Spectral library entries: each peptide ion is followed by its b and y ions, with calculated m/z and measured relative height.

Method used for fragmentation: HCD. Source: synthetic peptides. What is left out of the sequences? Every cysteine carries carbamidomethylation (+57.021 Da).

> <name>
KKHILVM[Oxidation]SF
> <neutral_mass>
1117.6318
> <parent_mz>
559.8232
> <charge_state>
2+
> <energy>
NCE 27
166.086:38% (y1), 253.118:86% (y2), 257.197:43% (b2)
360.250:8% (b6++), 394.256:20% (b3), 400.154:92% (y3)
433.768:83% (b7++), 477.284:97% (b8++), 499.222:34% (y4)
507.340:55% (b4), 612.306:30% (y5), 620.424:61% (b5)
719.493:100% (b6), 725.390:15% (y6), 862.449:44% (y7)
866.528:51% (b7), 953.560:9% (b8), 990.544:17% (y8)

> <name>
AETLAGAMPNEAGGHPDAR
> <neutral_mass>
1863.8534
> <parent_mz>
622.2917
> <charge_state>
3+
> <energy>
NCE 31
175.119:3% (y1), 201.087:27% (b2), 246.156:41% (y2)
302.135:30% (b3), 361.183:1% (y3), 390.691:2% (y8++)
415.219:5% (b4), 455.212:2% (y9++), 458.236:25% (y4)
486.256:2% (b5), 512.234:6% (y10++), 560.760:100% (y11++)
595.295:5% (y5), 614.314:1% (b7), 626.280:21% (y12++)
652.316:5% (y6), 661.799:3% (y13++), 690.310:19% (y14++)
709.338:21% (y7), 725.828:21% (y15++), 780.375:18% (y8)
782.370:3% (y16++), 832.894:2% (y17++), 909.417:7% (y9)
1023.460:6% (y10), 1120.513:36% (y11), 1251.553:2% (y12)

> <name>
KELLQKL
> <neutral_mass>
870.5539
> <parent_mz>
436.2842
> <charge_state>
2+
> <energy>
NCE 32
132.102:31% (y1), 258.145:28% (b2), 260.197:91% (y2)
371.229:100% (b3), 372.237:9% (y6++), 388.255:22% (y3)
484.313:50% (b4), 501.340:44% (y4), 612.372:28% (b5)
614.424:41% (y5), 740.466:12% (b6), 743.466:34% (y6)

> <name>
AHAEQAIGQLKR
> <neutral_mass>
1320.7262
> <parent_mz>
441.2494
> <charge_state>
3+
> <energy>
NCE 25
175.119:7% (y1), 208.653:1% (y3++), 209.103:45% (b2)
269.124:6% (b5++), 272.682:2% (y4++), 280.140:7% (b3)
301.193:17% (y5++), 303.214:6% (y2), 304.643:9% (b6++)
357.735:10% (y6++), 361.185:3% (b7++), 389.696:1% (b8++)
393.253:4% (y7++), 409.183:4% (b4), 416.298:11% (y3)
457.283:7% (y8++), 521.804:11% (y9++), 537.242:18% (b5)
544.357:10% (y4), 557.322:100% (y10++), 601.378:91% (y5)
608.279:63% (b6), 625.852:4% (y11++), 714.462:14% (y6)
721.363:5% (b7), 778.384:2% (b8), 785.499:7% (y7)
906.443:2% (b9), 913.558:1% (y8)

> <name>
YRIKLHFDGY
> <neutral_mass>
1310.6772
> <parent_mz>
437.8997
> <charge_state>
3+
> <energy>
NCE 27
182.081:30% (y1), 239.103:8% (y2), 320.172:3% (b2)
406.250:19% (b6++), 433.256:1% (b3), 479.785:12% (b7++)
537.298:22% (b8++), 561.351:2% (b4), 565.809:100% (b9++)
574.814:4% (y9++), 674.435:1% (b5), 811.494:2% (b6)

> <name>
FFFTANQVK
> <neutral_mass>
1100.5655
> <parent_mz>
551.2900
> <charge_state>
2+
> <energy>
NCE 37
147.113:15% (y1), 246.181:13% (y2), 295.144:43% (b2)
374.240:13% (y3), 488.283:29% (y4), 559.320:46% (y5)
660.367:72% (y6), 807.436:100% (y7), 954.504:14% (y8)

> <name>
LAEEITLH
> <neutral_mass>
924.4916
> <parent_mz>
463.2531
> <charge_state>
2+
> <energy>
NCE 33
156.077:100% (y1), 185.128:56% (b2), 269.161:38% (y2)
314.171:5% (b3), 370.208:43% (y3), 443.214:5% (b4)
483.293:24% (y4), 612.335:22% (y5), 741.378:40% (y6)
812.415:41% (y7)

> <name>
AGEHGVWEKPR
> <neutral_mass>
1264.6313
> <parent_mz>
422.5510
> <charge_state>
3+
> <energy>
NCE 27
129.066:15% (b2), 175.119:10% (y1), 200.637:5% (y3++)
258.108:3% (b3), 265.158:3% (y4++), 272.172:66% (y2)
358.198:27% (y5++), 369.172:9% (b7++), 395.167:11% (b4)
400.267:47% (y3), 407.732:3% (y6++), 433.693:2% (b8++)
436.243:43% (y7++), 452.189:9% (b5), 504.772:100% (y8++)
529.309:54% (y4), 551.257:34% (b6), 569.294:19% (y9++)
597.804:67% (y10++), 715.389:26% (y5), 737.337:16% (b7)
814.457:5% (y6), 866.379:11% (b8), 871.478:16% (y7)